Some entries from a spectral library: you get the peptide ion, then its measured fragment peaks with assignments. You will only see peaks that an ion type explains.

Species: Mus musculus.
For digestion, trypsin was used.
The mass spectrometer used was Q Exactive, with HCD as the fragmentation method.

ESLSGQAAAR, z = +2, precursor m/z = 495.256
84.045 64 <E-H2O immonium>;
86.097 1000 <L/I immonium>;
101.071 46 <Q immonium>;
102.055 112 <a1>;
145.061 34 <internal SG>;
158.092 21 <y1-NH3>;
173.128 156 <internal SL-CO>;
175.119 128 <y1>;
183.113 31 <internal SL-H2O>;
186.088 21 <internal GQ>;
189.087 101 <a2>;
199.071 197 <b2-H2O>;
201.123 100 <internal SL>;
217.082 138 <b2>;
229.129 18 <y2-NH3>;
246.156 81 <y2>;
257.124 18 <internal GQA>;
273.119 48 <internal SGQ>;
300.167 18 <y3-NH3>;
312.155 91 <b3-H2O>;
317.193 115 <y3>;
344.156 17 <internal SGQA>;
388.230 214 <y4>;
399.189 57 <b4-H2O>;
499.263 26 <y5-NH3>;
516.289 89 <y5>;
556.283 42 <y6-NH3>;
573.310 354 <y6>;
642.331 30 <y7-H2O>;
643.319 42 <y7-NH3>;
660.342 564 <y7>;
773.427 115 <y8>;
860.456 25 <y9>
Certainty: 0.99